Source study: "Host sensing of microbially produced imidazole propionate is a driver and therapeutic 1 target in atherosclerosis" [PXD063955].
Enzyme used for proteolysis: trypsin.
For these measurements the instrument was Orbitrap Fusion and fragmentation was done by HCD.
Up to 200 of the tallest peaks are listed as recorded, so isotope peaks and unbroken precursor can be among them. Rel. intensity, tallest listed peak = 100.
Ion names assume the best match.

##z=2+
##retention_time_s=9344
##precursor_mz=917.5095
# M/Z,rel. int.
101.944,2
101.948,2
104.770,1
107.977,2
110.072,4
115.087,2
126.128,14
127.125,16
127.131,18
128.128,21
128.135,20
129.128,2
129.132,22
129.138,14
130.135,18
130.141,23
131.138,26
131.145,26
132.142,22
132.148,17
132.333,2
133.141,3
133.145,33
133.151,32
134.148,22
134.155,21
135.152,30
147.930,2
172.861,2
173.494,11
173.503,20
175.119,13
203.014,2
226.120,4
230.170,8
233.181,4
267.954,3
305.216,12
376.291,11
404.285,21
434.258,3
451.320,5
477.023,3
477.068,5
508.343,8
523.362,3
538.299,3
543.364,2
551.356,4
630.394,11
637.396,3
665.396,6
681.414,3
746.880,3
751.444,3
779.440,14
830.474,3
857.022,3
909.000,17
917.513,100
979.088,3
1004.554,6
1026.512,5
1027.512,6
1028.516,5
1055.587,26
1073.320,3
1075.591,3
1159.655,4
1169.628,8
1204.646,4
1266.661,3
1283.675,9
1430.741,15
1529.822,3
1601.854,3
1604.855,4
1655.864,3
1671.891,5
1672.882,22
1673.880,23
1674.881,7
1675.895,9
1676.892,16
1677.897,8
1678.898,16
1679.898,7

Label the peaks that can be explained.
175.119 [y1] | 543.364 [y5] | 630.394 [y6] | 830.474 [y8] | 1055.587 [y10] | 1169.628 [y11] | 1283.675 [y12] | 1430.741 [y13] | 404.285 [b1] | 551.356 [b2] | 665.396 [b3] | 779.440 [b4] | 1004.554 [b6] | 1075.591 [b7] | 1204.646 [b8] | 1266.661 [y12-NH3] | 376.291 [a1] | 523.362 [a2] | 637.396 [a3] | 751.444 [a4] | 909.000 [parent-NH3 2+] | 917.513 [parent 2+] | 226.120 [PQ internal] | 305.216 [whole tag] | 126.128 [reporter ion] | 127.125 [reporter ion] | 127.131 [reporter ion] | 128.128 [reporter ion] | 128.135 [reporter ion] | 129.128 [reporter ion] | 129.132 [reporter ion] | 129.138 [reporter ion] | 130.135 [reporter ion] | 130.141 [reporter ion] | 131.138 [reporter ion] | 131.145 [reporter ion] | 132.142 [reporter ion] | 132.148 [reporter ion] | 133.141 [reporter ion] | 133.145 [reporter ion] | 133.151 [reporter ion] | 134.148 [reporter ion] | 134.155 [reporter ion] | 135.152 [reporter ion]

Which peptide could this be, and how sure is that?
[+304.2071]-VFNNPQAESVGIVR
Match probability: 99%

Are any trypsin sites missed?
Count: 0.

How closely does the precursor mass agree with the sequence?
The error is -1.4 ppm, given a calculated m/z of 917.5107.

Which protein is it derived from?
Mixed lineage kinase domain-like protein (Mlkl, Q9D2Y4), residues 220 to 233.